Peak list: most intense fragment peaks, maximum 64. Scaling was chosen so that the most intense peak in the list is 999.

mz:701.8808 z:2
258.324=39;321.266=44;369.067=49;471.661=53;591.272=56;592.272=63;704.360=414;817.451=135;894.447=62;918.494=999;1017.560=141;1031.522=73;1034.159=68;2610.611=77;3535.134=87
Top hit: LGSQVTIIETADR (confidence 90%)
Chemical formula: C59H103N17O22
Calculated monoisotopic mass: 1401.7464 Da
Precursor mass error: +0.5 ppm
Explained intensity: 74%
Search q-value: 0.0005
Neutral mass: 1401.747 Da
Order not shown by the fragments: L1-Q4, E9-R13
Identified fragments: y5 (591.272) | y6 (704.360) | y7 (817.451) | y8 (918.494) | y9 (1017.560)

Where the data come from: Conditions of this sample: organism: Bacillus sp. The digest was prepared with trypsin.